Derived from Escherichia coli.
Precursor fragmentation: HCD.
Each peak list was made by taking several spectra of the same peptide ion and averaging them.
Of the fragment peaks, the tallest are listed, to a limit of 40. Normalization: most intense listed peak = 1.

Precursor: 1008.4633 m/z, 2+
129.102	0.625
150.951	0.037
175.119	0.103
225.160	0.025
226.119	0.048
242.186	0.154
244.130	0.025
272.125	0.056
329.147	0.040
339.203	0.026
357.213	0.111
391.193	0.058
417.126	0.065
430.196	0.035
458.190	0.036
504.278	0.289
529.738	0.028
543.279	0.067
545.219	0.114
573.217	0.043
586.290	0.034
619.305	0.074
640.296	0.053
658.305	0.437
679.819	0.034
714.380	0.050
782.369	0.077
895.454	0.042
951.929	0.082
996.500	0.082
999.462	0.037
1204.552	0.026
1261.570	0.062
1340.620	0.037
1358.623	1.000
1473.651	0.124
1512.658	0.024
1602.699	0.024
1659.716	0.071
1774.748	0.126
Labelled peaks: 175.119 is y1 | 225.160 is b2-NH3 | 242.186 is b2 | 244.130 is int KD | 339.203 is b3-H2O | 357.213 is b3 | 391.193 is y3 | 417.126 is int DGED | 430.196 is int KDGE | 504.278 is y4 | 543.279 is b5 | 619.305 is y5 | 640.296 is b6-H2O | 658.305 is b6 | 679.819 is y11²⁺ | 782.369 is y6 | 895.454 is y7 | 951.929 is y16²⁺ | 996.500 is y8 | 999.462 is p-H2O²⁺ | 1204.552 is y9 | 1261.570 is y10 | 1340.620 is y11-H2O | 1358.623 is y11 | 1473.651 is y12 | 1512.658 is b13 | 1602.699 is y13 | 1659.716 is y14 | 1774.748 is y15
Leading candidate: LKDGEDPGY[Nitro]TLYDLSER (prob. 0.99)
Formula: C86H130N22O34
Monoisotopic mass: 2014.9120 Da
Intensity explained: 75%